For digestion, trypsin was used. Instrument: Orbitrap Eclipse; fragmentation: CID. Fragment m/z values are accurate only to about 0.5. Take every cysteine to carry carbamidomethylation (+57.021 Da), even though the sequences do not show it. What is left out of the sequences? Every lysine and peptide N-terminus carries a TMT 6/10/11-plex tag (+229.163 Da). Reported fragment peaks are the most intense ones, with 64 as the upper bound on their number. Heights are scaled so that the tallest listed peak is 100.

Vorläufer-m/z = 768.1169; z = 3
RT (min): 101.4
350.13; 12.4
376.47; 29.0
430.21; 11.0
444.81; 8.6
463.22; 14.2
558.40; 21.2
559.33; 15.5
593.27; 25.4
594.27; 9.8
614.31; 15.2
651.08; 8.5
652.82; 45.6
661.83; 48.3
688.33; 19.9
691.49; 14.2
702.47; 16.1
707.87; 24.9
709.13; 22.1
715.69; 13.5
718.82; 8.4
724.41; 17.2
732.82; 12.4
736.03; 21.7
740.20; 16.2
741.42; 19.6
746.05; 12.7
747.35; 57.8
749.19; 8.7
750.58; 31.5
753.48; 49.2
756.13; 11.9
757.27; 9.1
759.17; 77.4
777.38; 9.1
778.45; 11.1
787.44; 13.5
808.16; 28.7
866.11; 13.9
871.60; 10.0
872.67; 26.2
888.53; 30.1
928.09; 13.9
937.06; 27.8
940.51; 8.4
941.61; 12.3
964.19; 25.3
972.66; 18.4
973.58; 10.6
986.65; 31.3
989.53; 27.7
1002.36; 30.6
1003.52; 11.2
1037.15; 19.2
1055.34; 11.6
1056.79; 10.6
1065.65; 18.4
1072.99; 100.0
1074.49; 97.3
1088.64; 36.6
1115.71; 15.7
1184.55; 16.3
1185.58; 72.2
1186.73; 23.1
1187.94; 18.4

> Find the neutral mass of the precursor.
2301.329 Da; that is (m/z − 1.00728) times 3.

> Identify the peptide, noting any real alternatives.
TVEEAENIVVTTGVVRK [99%]

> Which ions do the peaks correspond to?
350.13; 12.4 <none>
376.47; 29.0 <none>
430.21; 11.0 <b2>
444.81; 8.6 <y6 2+ or b6 2+>
463.22; 14.2 <none>
558.40; 21.2 <b8 2+>
559.33; 15.5 <none>
593.27; 25.4 <none>
594.27; 9.8 <none>
614.31; 15.2 <none>
651.08; 8.5 <y10 2+>
652.82; 45.6 <none>
661.83; 48.3 <none>
688.33; 19.9 <b4>
691.49; 14.2 <none>
702.47; 16.1 <none>
707.87; 24.9 <y11 2+ or b11 2+>
709.13; 22.1 <none>
715.69; 13.5 <none>
718.82; 8.4 <none>
724.41; 17.2 <none>
732.82; 12.4 <none>
736.03; 21.7 <none>
740.20; 16.2 <none>
741.42; 19.6 <b5-H2O>
746.05; 12.7 <none>
747.35; 57.8 <none>
749.19; 8.7 <none>
750.58; 31.5 <none>
753.48; 49.2 <none>
756.13; 11.9 <none>
757.27; 9.1 <none>
759.17; 77.4 <b5>
777.38; 9.1 <none>
778.45; 11.1 <none>
787.44; 13.5 <y5>
808.16; 28.7 <y13 2+>
866.11; 13.9 <none>
871.60; 10.0 <none>
872.67; 26.2 <y14 2+>
888.53; 30.1 <y6>
928.09; 13.9 <none>
937.06; 27.8 <y15 2+>
940.51; 8.4 <none>
941.61; 12.3 <none>
964.19; 25.3 <b16 2+>
972.66; 18.4 <none>
973.58; 10.6 <none>
986.65; 31.3 <y16 2+>
989.53; 27.7 <y7>
1002.36; 30.6 <b7>
1003.52; 11.2 <b7 isotope>
1037.15; 19.2 <none>
1055.34; 11.6 <none>
1056.79; 10.6 <none>
1065.65; 18.4 <none>
1072.99; 100.0 <none>
1074.49; 97.3 <none>
1088.64; 36.6 <y8>
1115.71; 15.7 <b8>
1184.55; 16.3 <none>
1185.58; 72.2 <none>
1186.73; 23.1 <none>
1187.94; 18.4 <none>

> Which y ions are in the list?
y5, y6, y7, y8, y10, y13, y14, y15 and y16.

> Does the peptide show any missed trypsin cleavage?
1 in total, after R16.

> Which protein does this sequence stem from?
Gamma-synuclein (Sncg, Q9Z0F7), residues 81 to 97.